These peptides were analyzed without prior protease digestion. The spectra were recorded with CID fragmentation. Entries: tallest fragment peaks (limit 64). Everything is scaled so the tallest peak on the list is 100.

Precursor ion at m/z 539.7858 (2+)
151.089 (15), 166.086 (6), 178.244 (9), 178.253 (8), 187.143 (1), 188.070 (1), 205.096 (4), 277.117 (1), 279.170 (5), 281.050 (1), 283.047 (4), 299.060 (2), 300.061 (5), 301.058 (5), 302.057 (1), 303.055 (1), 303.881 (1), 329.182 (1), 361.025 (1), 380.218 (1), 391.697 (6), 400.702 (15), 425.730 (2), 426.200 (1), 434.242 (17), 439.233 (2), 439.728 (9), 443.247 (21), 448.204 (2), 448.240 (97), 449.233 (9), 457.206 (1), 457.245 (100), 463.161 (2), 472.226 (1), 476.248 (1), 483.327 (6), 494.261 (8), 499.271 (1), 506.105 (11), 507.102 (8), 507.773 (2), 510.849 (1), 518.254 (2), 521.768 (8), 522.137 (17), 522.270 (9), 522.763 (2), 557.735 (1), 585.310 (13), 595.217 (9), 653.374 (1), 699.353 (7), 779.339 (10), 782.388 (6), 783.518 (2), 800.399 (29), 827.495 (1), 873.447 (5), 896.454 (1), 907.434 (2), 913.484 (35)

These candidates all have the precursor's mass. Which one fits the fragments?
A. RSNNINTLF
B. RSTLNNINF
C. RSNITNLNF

A, namely RSNNINTLF.

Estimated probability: 0.99
Peak annotations: b8^2 at 457.245, b8-H2O^2 at 448.240, b8 at 913.484, b7 at 800.399, b7^2 at 400.702, b5 at 585.310, y4 at 494.261, b6 at 699.353, b7-H2O at 782.388, y1 at 166.086, b7-H2O^2 at 391.697, y2 at 279.170, y3 at 380.218, int INT at 329.182, b4 at 472.226, b8-NH3 at 896.454, y4-H2O at 476.248
Probably co-isolated: AVKALNEM[Oxidation]W [z=2] - y1 at 205.096, b5 at 483.327, y4 at 595.217, y6 at 779.339, b8 at 873.447, y7 at 907.434